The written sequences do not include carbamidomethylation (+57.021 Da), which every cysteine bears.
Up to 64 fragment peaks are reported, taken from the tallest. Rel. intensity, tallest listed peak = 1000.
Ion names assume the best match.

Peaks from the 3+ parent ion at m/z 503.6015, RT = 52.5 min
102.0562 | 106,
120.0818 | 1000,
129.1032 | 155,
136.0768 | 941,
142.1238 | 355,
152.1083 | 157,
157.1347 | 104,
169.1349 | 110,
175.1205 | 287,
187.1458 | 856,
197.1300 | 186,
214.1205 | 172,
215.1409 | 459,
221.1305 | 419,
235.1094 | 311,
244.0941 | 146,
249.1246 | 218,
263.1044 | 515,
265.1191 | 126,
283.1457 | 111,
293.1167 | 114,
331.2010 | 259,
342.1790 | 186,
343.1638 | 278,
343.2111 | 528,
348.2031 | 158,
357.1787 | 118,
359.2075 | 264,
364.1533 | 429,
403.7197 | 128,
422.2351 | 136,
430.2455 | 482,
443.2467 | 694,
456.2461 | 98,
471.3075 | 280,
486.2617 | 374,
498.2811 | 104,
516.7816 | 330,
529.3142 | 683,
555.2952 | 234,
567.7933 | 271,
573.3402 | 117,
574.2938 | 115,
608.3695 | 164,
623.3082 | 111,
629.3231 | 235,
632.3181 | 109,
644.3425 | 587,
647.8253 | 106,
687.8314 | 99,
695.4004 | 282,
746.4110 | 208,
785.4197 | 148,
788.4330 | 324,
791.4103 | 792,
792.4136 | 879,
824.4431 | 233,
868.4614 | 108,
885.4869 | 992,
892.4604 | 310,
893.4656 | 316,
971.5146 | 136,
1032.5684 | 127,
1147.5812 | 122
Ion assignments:
- y3 +PSK, 331.2010
- y5 +NK, 573.3402
- y7 +SQ, 788.4330
- y8 +P, 885.4869
- y8^2+, 443.2467
- y9^2+ +F, 516.7816
- y10 +D, 1147.5812
- y10^2+, 574.2938
- y11^2+ +F, 647.8253
- b2 +LT, 215.1409
- y1-H2O, 129.1032
- y8-NH3, 868.4614
- b2-H2O, 197.1300
- b11-H2O^2+, 629.3231
- a2, 187.1458
- internal TFD, 364.1533
- internal PSQNK, 555.2952
- immonium F, 120.0818
Call: LTFDFPSQNKPSK
P(correct): 99%
Chemical formula: C69H105N17O21 | Precursor error: +10.3 ppm | Cleavages seen: 7 of 12 | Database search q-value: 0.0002 | Precursor neutral mass: 1507.783 Da | Order not fixed by the main ion series: L1-T2, S7-Q8, N9-K10, P11-K13

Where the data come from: For digestion, trypsin was used. The fragmentation method was HCD, and the measurements were made on Orbitrap Fusion Lumos.